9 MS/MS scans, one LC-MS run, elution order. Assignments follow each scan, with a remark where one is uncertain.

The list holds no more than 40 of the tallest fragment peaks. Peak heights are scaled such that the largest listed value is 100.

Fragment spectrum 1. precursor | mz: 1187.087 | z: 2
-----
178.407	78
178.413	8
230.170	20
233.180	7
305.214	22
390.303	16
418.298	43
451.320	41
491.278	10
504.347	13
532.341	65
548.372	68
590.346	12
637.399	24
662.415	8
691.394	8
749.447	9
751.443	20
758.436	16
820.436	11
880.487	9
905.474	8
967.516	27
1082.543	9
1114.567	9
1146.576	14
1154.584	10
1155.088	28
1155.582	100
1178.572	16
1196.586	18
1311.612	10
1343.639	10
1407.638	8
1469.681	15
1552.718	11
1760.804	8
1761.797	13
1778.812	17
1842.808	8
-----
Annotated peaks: 548.372 [y2] | 451.320 [y1] | 305.214 [intact tag] | 590.346 [b3] | 820.436 [b5] | 491.278 [b2] | 749.447 [y4] | 691.394 [b4] | 662.415 [y3]
Likeliest peptide: (+304.21)-GEVTEM(+15.99)FSYEESNPK(+304.21) isolated at M+2
Probability correct: 99%
Modified residues: a TMTpro tag on the N-terminus, oxidation on M6 and a TMTpro tag on K15
Calculated monoisotopic mass: 2370.1546 Da
Share of listed intensity explained: 22%
Residues the ladder does not order: G1-E2, M6-E11

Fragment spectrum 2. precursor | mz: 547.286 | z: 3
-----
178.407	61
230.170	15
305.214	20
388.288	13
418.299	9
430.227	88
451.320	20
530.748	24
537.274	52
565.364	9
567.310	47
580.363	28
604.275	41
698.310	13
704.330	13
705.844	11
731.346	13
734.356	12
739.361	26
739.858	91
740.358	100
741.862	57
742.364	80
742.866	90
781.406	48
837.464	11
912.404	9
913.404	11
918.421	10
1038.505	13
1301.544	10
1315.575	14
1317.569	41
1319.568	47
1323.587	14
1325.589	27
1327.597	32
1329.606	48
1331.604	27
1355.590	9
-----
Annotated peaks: 430.227 [y5++] | 537.274 [y7++] | 781.406 [b4] | 567.310 [b2] | 580.363 [y2] | 451.320 [y1] | 305.214 [intact tag]
Likeliest peptide: (+304.21)-FDVDAADEK(+304.21), carrying a sodium ion in place of a proton (+21.982 Da) at an undetermined site
Probability correct: 90%

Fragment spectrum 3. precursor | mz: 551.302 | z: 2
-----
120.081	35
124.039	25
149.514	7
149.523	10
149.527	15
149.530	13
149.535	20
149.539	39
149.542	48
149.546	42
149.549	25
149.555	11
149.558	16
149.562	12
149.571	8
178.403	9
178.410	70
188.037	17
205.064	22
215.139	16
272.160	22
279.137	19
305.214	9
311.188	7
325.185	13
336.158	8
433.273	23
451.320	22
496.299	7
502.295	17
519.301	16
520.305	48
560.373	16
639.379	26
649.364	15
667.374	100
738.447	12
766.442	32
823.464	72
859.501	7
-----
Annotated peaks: 667.374 [b3] | 823.464 [b5] | 520.305 [b2] | 120.081 [imm F] | 766.442 [b4] | 639.379 [a3] | 433.273 [b1] | 272.160 [y3-CH4SO] | 205.064 [internal-GM(+15.99)] | 279.137 [y2] | 502.295 [b2-H2O] | 215.139 [y2-CH4SO] | 519.301 [precursor-CH4SO++] | 649.364 [b3-H2O] | 738.447 [a4] | 305.214 [intact tag] | 336.158 [y3]
Likeliest peptide: (+304.21)-QSFVGM(+15.99)L
Probability correct: 98%
Modified residues: a TMTpro tag on the N-terminus and oxidation on M6
Calculated monoisotopic mass: 1100.5861 Da
Share of listed intensity explained: 52%
Residues the ladder does not order: M6-L7

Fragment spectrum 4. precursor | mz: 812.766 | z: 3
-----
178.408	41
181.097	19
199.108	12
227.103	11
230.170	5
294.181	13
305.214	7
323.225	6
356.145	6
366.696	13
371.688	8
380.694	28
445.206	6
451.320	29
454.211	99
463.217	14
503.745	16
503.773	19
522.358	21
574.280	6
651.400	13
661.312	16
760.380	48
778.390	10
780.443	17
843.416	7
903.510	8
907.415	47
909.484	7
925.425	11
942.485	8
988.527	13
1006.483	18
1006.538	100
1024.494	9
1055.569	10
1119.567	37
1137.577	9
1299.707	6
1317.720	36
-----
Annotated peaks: no assignments
Likeliest peptide: not identified

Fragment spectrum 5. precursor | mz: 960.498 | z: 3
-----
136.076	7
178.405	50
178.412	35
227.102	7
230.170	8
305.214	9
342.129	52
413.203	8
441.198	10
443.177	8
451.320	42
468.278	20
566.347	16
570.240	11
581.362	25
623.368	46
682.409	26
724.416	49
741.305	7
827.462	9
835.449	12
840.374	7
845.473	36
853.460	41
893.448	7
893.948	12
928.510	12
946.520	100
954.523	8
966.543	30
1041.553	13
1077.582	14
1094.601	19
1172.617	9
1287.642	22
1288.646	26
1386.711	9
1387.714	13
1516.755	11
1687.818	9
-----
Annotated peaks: 946.520 [b5] | 342.129 [internal-PED] | 724.416 [y4] | 623.368 [y3] | 451.320 [y1] | 853.460 [y5] | 845.473 [b4] | 966.543 [y6] | 682.409 [b3] | 1288.646 [b8 isotope] | 581.362 [b2] | 1287.642 [b8] | 468.278 [b1] | 1094.601 [y7] | 566.347 [y2] | 1077.582 [y7-NH3] | 1387.714 [b9 isotope] | 835.449 [y5-H2O] | 928.510 [b5-H2O] | 570.240 [internal-PEDVE] | 441.198 [internal-PEDV] | 305.214 [intact tag] | 827.462 [b4-H2O] | 1172.617 [b7] | 1386.711 [b9] | 443.177 [internal-TPED] | 227.102 [internal-PE] | 136.076 [imm Y]
Likeliest peptide: (+304.21)-YLTYTPEDVEGNVQLETGDK(+304.21)
Probability correct: 99%
Modified residues: a TMTpro tag on the N-terminus and a TMTpro tag on K20
Calculated monoisotopic mass: 2878.4733 Da
Share of listed intensity explained: 80%
Residues the ladder does not order: P6-E7, E10-V13

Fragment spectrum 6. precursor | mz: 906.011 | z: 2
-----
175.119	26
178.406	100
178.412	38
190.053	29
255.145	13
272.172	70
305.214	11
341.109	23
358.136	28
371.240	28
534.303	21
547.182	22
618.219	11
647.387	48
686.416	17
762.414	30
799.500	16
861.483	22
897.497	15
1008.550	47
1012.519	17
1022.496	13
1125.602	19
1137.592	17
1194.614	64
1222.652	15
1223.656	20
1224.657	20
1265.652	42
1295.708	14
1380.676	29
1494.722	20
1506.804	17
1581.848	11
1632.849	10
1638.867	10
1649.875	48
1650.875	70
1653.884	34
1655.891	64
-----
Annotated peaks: 175.119 [y1] | 1125.602 [y10] | 1012.519 [y9] | 686.416 [b4] | 799.500 [b5] | 897.497 [precursor-NH3++] | 1295.708 [y12] | 305.214 [intact tag]
Likeliest peptide: (+304.21)-PNGLILQYGTAGFR
Probability correct: 85%
Modified residues: a TMTpro tag on the N-terminus
Calculated monoisotopic mass: 1810.0062 Da
Share of listed intensity explained: 12%
Residues the ladder does not order: P1-N2, G3-L4, L6-F13

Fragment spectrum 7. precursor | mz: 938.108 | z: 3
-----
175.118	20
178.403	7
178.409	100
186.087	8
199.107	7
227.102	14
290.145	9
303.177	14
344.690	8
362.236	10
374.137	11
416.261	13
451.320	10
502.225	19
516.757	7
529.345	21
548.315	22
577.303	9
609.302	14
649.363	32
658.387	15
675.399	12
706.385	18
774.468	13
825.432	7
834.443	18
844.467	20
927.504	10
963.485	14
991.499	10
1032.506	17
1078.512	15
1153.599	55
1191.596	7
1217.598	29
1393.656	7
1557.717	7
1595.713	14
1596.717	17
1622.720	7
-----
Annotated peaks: 1153.599 [y9-CH4SO] | 649.363 [b3] | 1217.598 [y9] | 548.315 [b2] | 529.345 [y4] | 844.467 [y6] | 175.118 [y1] | 706.385 [b4] | 834.443 [b5] | 1596.717 [b12 isotope] | 1078.512 [b7] | 658.387 [y5] | 227.102 [internal-PE] | 609.302 [y9++] | 303.177 [y2] | 1595.713 [b12] | 963.485 [b6] | 416.261 [y3] | 374.137 [internal-PEM(+15.99)] | 927.504 [y7-CH4SO] | 991.499 [y7] | 362.236 [b1] | 577.303 [y9-CH4SO++] | 186.087 [internal-GQ] | 199.107 [internal-PE-CO] | 1557.717 [y13-CH4SO] | 1191.596 [b8] | 1393.656 [b10]
Likeliest peptide: (+304.21)-GWTGQES(+27.99)LSDSDPEM(+15.99)WELLQR
Probability correct: 85%
Modified residues: a TMTpro tag on the N-terminus, formylation on S7 and oxidation on M15
Calculated monoisotopic mass: 2811.2982 Da
Share of listed intensity explained: 67%
Residues the ladder does not order: S9-D10, S11-D12, P13-E14

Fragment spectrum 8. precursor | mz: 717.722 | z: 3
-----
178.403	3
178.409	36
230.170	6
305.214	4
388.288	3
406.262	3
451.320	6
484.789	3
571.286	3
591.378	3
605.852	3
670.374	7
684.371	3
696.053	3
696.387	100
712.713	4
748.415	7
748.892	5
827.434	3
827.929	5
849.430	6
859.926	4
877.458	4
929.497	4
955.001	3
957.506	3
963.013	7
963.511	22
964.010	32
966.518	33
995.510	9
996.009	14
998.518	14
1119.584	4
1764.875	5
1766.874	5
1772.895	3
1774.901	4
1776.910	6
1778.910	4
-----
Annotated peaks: 696.387 [precursor-CH4SO+++] | 748.415 [b4] | 451.320 [y1] | 305.214 [intact tag] | 877.458 [b5] | 591.378 [y3-CH4SO] | 406.262 [b1]
Likeliest peptide: (+304.21)-TLNDELEIIEGM(+15.99)K(+304.21) and a sodium ion in place of a proton (+21.982 Da), position not fixed by the fragments
Probability correct: 40%

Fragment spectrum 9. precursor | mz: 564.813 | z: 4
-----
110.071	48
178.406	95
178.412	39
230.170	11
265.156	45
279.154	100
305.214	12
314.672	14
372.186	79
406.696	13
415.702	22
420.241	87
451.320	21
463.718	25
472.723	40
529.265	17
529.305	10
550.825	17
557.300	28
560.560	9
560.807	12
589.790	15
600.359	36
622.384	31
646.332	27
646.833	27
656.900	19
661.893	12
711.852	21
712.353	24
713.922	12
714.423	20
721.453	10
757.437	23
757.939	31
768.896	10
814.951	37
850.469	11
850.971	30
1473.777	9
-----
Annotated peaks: no assignments
Likeliest peptide: unidentified

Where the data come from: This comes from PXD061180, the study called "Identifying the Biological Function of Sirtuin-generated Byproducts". organism=Homo sapiens. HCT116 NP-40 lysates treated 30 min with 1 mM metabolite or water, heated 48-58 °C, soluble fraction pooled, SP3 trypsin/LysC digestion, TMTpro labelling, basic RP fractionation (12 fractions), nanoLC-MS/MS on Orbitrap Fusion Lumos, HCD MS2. Sample details: strain: HCT116; material: cell lysate; extract: soluble fraction after 48-58 °C heat gradient; multiplexed treatments: water control, O-acetyl-ADP-ribose, ADP-ribose, nicotinamide, NAD, AMP (1 mM each). Digestion enzyme: trypsin. Spectra were recorded on Orbitrap Fusion Lumos using HCD fragmentation.